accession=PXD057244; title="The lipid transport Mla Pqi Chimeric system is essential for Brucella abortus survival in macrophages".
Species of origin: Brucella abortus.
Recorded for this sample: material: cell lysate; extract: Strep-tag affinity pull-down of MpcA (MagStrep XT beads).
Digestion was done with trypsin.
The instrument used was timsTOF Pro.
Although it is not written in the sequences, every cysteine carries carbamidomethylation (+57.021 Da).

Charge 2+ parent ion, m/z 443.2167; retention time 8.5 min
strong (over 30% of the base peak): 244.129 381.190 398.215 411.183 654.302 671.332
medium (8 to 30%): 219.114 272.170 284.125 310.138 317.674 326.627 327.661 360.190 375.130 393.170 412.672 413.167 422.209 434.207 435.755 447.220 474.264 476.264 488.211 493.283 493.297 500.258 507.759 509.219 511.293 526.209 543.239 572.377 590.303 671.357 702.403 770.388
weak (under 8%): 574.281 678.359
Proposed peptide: DVCLHNK
Assignment confidence: 98%
Could also be: n/a
Chemical formula: C36H60N12O12S
Monoisotopic mass: 884.4174 Da
Precursor mass error: +1.6 ppm
Cleavages seen: 4 of 6
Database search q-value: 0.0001
Organism: Brucella abortus
Residues whose order the peaks leave open: H5-K7
Labelled peaks:
y(2)-NH3 244.129
b(3) 375.130
y(3)-NH3 381.190
y(3) 398.215
precursor-H2O^2 434.207
b(4) 488.211
y(4)-H2O 493.283
y(4) 511.293
y(5)-NH3 654.302
y(5) 671.332
y(6) 770.388